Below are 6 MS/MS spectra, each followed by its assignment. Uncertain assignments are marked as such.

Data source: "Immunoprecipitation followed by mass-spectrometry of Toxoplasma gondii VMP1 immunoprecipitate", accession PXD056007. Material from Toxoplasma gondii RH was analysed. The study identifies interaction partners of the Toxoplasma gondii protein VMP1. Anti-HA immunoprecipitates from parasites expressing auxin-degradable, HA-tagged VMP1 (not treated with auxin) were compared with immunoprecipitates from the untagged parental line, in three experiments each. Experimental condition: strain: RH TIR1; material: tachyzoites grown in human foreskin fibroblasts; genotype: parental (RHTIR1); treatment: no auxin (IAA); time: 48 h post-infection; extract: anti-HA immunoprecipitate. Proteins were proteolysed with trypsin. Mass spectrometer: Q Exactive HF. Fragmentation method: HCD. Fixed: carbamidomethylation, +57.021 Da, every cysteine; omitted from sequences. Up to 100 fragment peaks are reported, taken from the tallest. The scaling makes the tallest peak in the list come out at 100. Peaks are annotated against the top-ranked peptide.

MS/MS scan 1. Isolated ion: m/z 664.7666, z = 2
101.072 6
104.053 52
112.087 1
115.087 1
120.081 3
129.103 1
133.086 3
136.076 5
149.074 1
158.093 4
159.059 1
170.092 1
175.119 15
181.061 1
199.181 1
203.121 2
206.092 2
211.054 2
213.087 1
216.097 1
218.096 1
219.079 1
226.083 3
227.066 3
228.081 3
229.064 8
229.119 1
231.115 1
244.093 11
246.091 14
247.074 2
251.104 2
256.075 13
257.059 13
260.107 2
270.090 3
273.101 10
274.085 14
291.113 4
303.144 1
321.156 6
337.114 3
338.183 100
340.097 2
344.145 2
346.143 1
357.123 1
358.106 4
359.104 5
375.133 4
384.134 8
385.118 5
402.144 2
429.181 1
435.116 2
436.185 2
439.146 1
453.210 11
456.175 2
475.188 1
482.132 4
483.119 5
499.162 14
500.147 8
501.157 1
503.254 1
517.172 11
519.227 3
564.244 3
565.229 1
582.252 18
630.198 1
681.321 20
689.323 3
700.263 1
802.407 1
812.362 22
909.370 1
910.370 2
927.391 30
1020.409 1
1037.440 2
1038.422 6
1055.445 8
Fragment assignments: 101.07 imm Q, 104.05 imm M, 112.09 imm R-17, 136.08 imm Y, 158.09 y1-17, 175.12 y1, 203.12 internal MV-28, 216.10 internal QD-28, 219.08 internal DM-28, 229.12 internal VE, 231.12 internal MV, 244.09 internal QD, 246.09 a2, 247.07 internal DM, 256.08 b2-18, 257.06 b2-17, 260.11 internal MQ, 274.09 b2, 321.16 y2-17, 338.18 y2, 344.15 internal VED, 346.14 internal DMV, 375.13 internal MQD, 384.13 b3-18, 385.12 b3-17, 402.14 b3, 436.19 y3-17, 453.21 y3, 475.19 internal DMVE, 499.16 b4-18, 500.15 b4-17, 517.17 b4, 519.23 y8-18^2+, 564.24 y4-18, 565.23 y4-17, 582.25 y4, 630.20 b5-18, 681.32 y5, 812.36 y6, 909.37 y7-18, 910.37 y7-17, 927.39 y7, 1037.44 y8-18, 1038.42 y8-17, 1055.45 y8
Proposed peptides:
* (fo)-NMQDMVEDYR	0.25
* another sequence or form	0.75
Observed mass: 1327.519 Da

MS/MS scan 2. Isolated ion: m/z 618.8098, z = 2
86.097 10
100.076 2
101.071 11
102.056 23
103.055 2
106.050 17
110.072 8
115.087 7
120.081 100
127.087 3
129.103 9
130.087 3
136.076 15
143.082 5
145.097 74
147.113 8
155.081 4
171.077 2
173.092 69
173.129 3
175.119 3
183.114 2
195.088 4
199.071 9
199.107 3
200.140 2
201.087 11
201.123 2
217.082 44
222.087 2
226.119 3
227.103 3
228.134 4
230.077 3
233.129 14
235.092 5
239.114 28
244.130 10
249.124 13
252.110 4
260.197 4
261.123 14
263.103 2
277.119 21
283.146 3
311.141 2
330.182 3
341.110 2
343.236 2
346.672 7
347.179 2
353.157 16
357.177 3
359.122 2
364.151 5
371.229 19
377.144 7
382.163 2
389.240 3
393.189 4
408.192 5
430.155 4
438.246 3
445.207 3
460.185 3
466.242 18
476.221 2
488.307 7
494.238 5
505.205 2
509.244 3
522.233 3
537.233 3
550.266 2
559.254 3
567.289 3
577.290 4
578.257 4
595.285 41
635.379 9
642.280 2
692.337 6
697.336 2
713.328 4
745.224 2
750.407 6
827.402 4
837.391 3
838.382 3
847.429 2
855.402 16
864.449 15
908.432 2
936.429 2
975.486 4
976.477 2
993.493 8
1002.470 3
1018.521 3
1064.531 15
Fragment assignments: 86.10 imm L/I, 102.06 imm E, 115.09 internal AA-28, 120.08 imm F, 129.10 y1-18, 130.09 y1-17, 143.08 internal AA, 145.10 a2, 147.11 y1, 155.08 b2-18, 173.09 b2, 201.09 internal AE, 226.12 b3-18, 230.08 internal ND, 244.13 b3, 260.20 y2, 263.10 internal DF, 341.11 internal END-18, 359.12 internal END, 371.23 y3-18, 377.14 internal NDF, 389.24 y3, 430.16 internal AEND, 488.31 y4, 635.38 y5, 750.41 y6, 847.43 y7-17, 864.45 y7, 975.49 y8-18, 993.49 y8, 1064.53 y9
Proposed peptides:
* TAAENDFVT(fo)LK	0.90
Modified residues: formylation on T9
Explained intensity: 50%
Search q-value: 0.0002
Observed mass: 1235.605 Da
Residues whose order the peaks leave open: T1-A2

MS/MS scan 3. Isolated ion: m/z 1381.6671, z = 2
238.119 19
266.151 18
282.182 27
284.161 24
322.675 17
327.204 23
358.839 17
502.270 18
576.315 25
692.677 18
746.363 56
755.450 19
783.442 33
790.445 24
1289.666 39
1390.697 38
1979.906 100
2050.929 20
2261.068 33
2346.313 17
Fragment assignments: 238.12 b3-18, 266.15 internal PSV-18, 282.18 internal PLA, 284.16 internal PSV, 502.27 b5, 576.32 y5, 755.45 a8, 783.44 b8, 790.45 y7, 1289.67 y12, 1979.91 y18, 2050.93 y19, 2261.07 y21
Proposed peptides:
* APSVFPLAPCCGDTPS(fo)STVTLGCLVK	0.15
* APSVFPLAPCCGDTPSS(fo)TVTLGCLVK	0.15
* APSVFPLAPCCGDTPSST(fo)VTLGCLVK	0.10
* another sequence or form	0.60
The peaks do not settle the modification site.
Observed mass: 2761.320 Da

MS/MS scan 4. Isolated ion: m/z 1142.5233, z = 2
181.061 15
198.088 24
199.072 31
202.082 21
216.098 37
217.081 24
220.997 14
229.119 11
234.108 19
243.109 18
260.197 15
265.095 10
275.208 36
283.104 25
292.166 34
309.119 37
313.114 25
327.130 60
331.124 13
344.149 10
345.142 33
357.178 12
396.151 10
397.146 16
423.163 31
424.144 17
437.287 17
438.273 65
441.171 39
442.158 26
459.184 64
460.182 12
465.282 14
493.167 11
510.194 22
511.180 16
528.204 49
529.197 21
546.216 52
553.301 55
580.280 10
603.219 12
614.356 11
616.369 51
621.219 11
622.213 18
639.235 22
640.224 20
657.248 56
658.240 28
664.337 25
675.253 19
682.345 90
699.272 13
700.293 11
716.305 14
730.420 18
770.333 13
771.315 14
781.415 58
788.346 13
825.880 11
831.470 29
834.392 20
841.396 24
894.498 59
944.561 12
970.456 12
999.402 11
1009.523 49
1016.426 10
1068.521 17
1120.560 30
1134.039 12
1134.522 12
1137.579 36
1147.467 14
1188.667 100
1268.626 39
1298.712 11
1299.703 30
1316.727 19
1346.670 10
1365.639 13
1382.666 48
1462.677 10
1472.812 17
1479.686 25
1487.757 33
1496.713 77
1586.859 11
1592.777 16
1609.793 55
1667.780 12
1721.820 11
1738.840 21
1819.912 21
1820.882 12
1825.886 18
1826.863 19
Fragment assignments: 199.07 b2-18, 202.08 internal NS, 217.08 b2, 229.12 internal DL, 243.11 internal QN, 275.21 y2, 292.17 internal YK, 313.11 internal NSE-18, 327.13 b3-18, 331.12 internal NSE, 344.15 internal VED, 345.14 b3, 357.18 internal ELN, 438.27 y3, 441.17 b4-18, 442.16 b4-17, 459.18 b4, 528.20 b5-18, 529.20 b5-17, 546.22 b5, 553.30 y4, 657.25 b6-18, 658.24 b6-17, 664.34 y5-18, 675.25 b6, 682.35 y5, 770.33 b7-18, 771.32 b7-17, 781.42 y6, 788.35 b7, 894.50 y7, 970.46 y16^2+, 999.40 b9-17, 1009.52 y8, 1016.43 b9, 1120.56 y9-17, 1137.58 y9, 1147.47 b10, 1268.63 y10, 1365.64 y11-17, 1382.67 y11, 1479.69 y12-17, 1496.71 y12, 1592.78 y13-17, 1609.79 y13, 1721.82 y14-17, 1738.84 y14, 1825.89 y15
Proposed peptides:
* TS(fo)QNSELNNMQDLVEDYKK	0.40
* T(fo)SQNSELNNMQDLVEDYKK	0.35
* (fo)-TSQNSELNNMQDLVEDYKK	0.15
The peaks do not settle the modification site.
Observed mass: 2283.032 Da

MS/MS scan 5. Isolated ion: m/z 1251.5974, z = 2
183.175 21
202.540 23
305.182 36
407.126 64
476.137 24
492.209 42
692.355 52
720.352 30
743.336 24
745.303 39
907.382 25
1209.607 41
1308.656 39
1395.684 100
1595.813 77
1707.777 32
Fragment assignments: 305.18 y3, 407.13 b4, 692.36 y7, 907.38 b9, 1209.61 y12, 1308.66 y13, 1395.68 y14, 1595.81 y16
Proposed peptides:
* M(ox)SGDLSSNVTVSVTSS(fo)TISSNVASK	0.05
* M(ox)SGDLSSNVTVSVTS(fo)STISSNVASK	0.05
* M(ox)SGDLSSNVTVSVTSST(fo)ISSNVASK	0.05
* M(ox)SGDLSSNVTVSVT(fo)SSTISSNVASK	0.05
* another sequence or form	0.80
The peaks do not settle the modification site.
Observed mass: 2501.180 Da

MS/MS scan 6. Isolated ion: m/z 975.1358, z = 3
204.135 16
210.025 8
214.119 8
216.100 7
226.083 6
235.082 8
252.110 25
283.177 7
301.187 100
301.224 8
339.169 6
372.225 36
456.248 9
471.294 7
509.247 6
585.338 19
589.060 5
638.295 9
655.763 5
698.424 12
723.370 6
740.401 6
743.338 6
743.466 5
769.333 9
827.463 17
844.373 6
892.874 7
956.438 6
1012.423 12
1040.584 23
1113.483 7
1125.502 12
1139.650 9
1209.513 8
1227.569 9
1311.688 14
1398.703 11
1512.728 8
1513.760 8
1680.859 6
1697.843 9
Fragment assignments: 204.14 y2, 214.12 internal VN, 235.08 b2-17, 252.11 b2, 283.18 y3-18, 301.19 y3, 372.23 y4, 456.25 internal NVEI, 471.29 y5, 509.25 b4, 585.34 y6, 638.30 b5, 698.42 y7, 769.33 b6, 827.46 y8, 892.87 b16^2+, 1012.42 b8, 1040.58 y10, 1113.48 b20^2+, 1125.50 b9, 1139.65 y11, 1209.51 b10-17, 1311.69 y13, 1398.70 y14, 1697.84 y17
Proposed peptides:
* NHKEEMS(fo)QLTGQNSGDVNVEINVAPGK	0.85
* another sequence or form	0.15
Modified residues: formylation on S7
Explained intensity: 78%
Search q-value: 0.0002
Observed mass: 2922.386 Da
Residues whose order the peaks leave open: N1-H2, K3-E4, S7-Q8, G11-N13, G15-D16, N18-V19, G26-K27